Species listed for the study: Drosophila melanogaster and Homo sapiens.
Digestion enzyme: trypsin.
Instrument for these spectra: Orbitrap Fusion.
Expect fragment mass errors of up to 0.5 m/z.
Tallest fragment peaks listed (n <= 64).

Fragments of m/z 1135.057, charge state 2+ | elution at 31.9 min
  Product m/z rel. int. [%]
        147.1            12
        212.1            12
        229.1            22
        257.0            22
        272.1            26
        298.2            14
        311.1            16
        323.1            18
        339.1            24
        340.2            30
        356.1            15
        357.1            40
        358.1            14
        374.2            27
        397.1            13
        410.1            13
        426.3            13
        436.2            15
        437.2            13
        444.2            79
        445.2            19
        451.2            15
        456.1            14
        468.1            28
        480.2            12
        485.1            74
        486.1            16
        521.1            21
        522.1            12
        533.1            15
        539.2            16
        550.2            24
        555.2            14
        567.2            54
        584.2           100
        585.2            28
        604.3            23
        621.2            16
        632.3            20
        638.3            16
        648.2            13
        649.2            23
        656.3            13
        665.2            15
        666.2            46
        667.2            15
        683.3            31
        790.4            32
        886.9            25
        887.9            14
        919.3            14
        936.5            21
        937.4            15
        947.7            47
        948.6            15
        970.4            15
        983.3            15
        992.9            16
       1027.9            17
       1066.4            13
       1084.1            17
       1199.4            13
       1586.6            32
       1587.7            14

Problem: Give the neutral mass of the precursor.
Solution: The m/z less the proton mass (1.00728), all multiplied by 2, is 2268.099 Da.

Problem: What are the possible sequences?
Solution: NNQQVVPLFYFEGETENLK
Estimated confidence: secure

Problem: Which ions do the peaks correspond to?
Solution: y1 147.1, y3 374.2, y5 604.3, y7 790.4, y8 919.3, y9 1066.4, y13 1586.6, b2 229.1, b3 357.1, b4 485.1, b5 584.2, b6 683.3, y3-H2O 356.1, b2-NH3 212.1, b3-H2O 339.1, b3-NH3 340.2, b4-NH3 468.1, b5-NH3 567.2, b6-H2O 665.2, b6-NH3 666.2, b3 isotope 358.1, b5 isotope 585.2, b6-NH3 isotope 667.2, y13 isotope 1587.7

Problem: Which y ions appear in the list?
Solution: y1, y3, y5, y7, y8, y9 and y13.

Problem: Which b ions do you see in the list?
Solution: b2, b3, b4, b5 and b6.

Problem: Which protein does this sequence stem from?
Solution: Uncharacterized protein, isoform I (Dmel\CG43736, M9PGK3, Drosophila melanogaster), residues 286 to 304; number of other genes with the same peptide: 3.

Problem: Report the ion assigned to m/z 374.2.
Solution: mz=374.2; ion=y3; description=the last 3 residues (NLK), charge 1+